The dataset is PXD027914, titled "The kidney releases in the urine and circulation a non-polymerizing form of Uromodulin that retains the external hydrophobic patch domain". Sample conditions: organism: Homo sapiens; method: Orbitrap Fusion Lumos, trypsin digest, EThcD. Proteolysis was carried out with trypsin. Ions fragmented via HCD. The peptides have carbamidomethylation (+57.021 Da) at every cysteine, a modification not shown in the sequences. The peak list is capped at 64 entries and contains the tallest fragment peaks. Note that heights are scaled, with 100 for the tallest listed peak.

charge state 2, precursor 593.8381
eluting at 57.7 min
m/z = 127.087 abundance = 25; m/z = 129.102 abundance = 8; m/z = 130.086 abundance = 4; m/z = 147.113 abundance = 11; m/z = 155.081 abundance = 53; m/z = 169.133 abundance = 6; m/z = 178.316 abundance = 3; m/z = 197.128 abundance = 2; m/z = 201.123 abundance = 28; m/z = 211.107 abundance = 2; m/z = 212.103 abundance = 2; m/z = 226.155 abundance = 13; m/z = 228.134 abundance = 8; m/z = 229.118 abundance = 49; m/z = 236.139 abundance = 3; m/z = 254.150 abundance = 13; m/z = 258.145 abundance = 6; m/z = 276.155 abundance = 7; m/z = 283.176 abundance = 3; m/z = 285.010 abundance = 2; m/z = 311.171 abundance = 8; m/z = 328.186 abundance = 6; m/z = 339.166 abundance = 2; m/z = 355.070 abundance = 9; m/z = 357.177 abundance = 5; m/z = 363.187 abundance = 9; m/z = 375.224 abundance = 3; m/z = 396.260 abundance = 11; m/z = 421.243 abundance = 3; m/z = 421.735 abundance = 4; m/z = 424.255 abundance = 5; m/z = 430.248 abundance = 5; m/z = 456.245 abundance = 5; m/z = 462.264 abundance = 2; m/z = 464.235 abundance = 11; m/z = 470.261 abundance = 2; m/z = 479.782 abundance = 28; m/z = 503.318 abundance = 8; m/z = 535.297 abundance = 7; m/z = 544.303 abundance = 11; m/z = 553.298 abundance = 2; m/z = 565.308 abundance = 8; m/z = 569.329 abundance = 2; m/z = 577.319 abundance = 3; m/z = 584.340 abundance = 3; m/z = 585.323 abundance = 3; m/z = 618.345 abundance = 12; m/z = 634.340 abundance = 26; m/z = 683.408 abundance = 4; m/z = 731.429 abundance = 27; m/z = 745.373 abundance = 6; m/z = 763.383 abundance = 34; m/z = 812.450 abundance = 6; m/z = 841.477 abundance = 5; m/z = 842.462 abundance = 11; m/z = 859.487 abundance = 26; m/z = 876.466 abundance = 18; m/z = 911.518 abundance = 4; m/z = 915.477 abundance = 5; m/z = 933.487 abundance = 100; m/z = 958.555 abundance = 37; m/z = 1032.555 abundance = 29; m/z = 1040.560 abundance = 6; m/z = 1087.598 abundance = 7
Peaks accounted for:
147.113,y1 +K
276.155,y2 +E
375.224,y3 +V
503.318,y4 +K
618.345,y5 +D
731.429,y6 +L
859.487,y7 +Q
430.248,y7^2
958.555,y8 +V
479.782,y8^2
1087.598,y9 +E
544.303,y9^2
229.118,b2 +VE
328.186,b3 +V
456.245,b4 +Q
569.329,b5 +L
812.450,b7 +DK
911.518,b8 +V
1040.560,b9 +E
129.102,y1-18
130.086,y1-17
258.145,y2-18
841.477,y7-18
842.462,y7-17
421.243,y7-18^2
421.735,y7-17^2
535.297,y9-18^2
211.107,b2-18
201.123,a2
585.323,precursor-17^2
228.134,int. VQ
339.166,int. EVQ-18
357.177,int. EVQ
470.261,int. EVQL
Proposed peptide: VEVQLDKVEK [firm]
Modifications: none; Calculated monoisotopic mass: 1185.6605 Da; Mass error: +1.0 ppm; Bond coverage: 9 of 9; Residues the ladder does not order: none
Probable co-eluting peptide: GPVGLEGLTSEK/2 at m/z 593.82, with b2 155.081, b3 254.150, b4 311.171, y3 363.187, b5 424.255, y4 464.235, b6 553.298, y5 577.319, y6 634.340, y7 763.383, y8 876.466, y9 933.487, y10 1032.555